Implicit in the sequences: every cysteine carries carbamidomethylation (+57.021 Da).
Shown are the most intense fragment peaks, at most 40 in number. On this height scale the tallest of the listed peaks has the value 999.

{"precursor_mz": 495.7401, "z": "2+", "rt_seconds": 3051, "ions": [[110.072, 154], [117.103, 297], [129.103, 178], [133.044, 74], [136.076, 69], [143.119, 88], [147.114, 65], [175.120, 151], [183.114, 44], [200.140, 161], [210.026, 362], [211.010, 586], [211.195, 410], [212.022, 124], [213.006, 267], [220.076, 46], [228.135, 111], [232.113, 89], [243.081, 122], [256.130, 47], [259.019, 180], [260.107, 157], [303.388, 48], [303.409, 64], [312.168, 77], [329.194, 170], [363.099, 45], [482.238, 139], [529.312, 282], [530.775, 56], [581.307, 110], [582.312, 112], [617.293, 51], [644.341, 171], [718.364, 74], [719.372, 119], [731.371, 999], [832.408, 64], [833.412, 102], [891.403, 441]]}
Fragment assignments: 133.044 Imm-C(cam), 175.120 y1, 232.113 a2, 260.107 b2, 312.168 y3-17, 329.194 y3, 363.099 int CSD, 529.312 y5, 644.341 y6, 731.371 y7, 891.403 y8
Putative peptide: VCSDSIGPR
Reliability: 0.99
Mods: only the fixed ones
Elemental formula: C39H67N13O15S
Theoretical neutral mass: 989.4600 Da
Bond coverage: 6 of 8
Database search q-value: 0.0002
From protein: GM14349p (anon-WO0153538.36, Q9VAC1)
Position in protein: 361-369
Observed mass: 989.466 Da
Cleavage: one end was not made by the enzyme

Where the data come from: The sample was obtained from Drosophila melanogaster. The proteins were cleaved with trypsin. Fragmentation = HCD.